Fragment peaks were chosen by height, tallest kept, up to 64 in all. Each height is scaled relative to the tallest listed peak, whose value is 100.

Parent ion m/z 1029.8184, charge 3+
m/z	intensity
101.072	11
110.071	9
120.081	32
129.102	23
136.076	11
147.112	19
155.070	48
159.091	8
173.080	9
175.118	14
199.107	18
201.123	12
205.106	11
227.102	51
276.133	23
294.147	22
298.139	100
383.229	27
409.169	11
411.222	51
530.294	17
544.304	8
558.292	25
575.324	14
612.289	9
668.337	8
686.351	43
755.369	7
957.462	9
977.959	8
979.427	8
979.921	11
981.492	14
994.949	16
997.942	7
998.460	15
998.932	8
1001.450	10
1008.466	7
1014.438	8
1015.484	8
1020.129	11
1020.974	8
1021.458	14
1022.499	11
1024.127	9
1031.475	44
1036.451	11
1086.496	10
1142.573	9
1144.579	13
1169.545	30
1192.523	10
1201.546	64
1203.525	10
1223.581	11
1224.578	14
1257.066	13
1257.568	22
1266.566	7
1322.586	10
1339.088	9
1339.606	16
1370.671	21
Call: PEALFQPSFLGMESC(+57.02)GIHETTFNSIM(+15.99)K
Assignment confidence: 90%
Close rivals: none
Mods: carbamidomethylation on C15 and oxidation on M26
Elemental formula: C136H207N33O43S3
Calculated monoisotopic mass: 3086.4188 Da
Mass error: +4.7 ppm
Order not shown by the fragments: P1-E2, P7-L10, G11-I17, F22-I25
Fragment matches:
m/z 298.139: b3
m/z 1201.546: y21(2+)
m/z 227.102: b2
m/z 411.222: b4
m/z 686.351: b6
m/z 120.081: immonium F
m/z 1169.545: y21-CH4SO(2+)
m/z 383.229: a4
m/z 558.292: b5
m/z 276.133: internal FQ
m/z 129.102: y1-H2O
m/z 294.147: y2
m/z 1257.568: y22-NH3(2+) iso1
m/z 147.112: y1
m/z 199.107: a2
m/z 530.294: a5
m/z 1224.578: y10 iso1
m/z 1257.066: y22-NH3(2+)
m/z 201.123: internal SI
m/z 979.921: y17(2+) iso1
m/z 1223.581: y10
m/z 101.072: immonium Q
m/z 1192.523: y21-H2O(2+)
m/z 1086.496: y9
m/z 1001.450: b18(2+)
m/z 1339.088: y23(2+)
m/z 1024.127: precursor-NH3(3+)
m/z 612.289: y10(2+)
m/z 957.462: y8
m/z 110.071: immonium H
m/z 668.337: b6-H2O
m/z 544.304: y5-CH4SO
m/z 979.427: y17(2+)
m/z 755.369: y6

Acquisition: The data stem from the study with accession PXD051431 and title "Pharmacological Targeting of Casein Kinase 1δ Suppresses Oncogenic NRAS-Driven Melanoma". The analysed material came from Homo sapiens. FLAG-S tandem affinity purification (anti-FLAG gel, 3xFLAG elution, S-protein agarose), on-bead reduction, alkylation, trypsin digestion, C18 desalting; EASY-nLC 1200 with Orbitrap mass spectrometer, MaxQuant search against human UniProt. Experimental condition: material: cells; treatment: bait: FLAG-S-USP46; extract: tandem affinity purification (anti-FLAG then S-protein). The protease used was trypsin. Data were collected with HCD fragmentation on Q Exactive.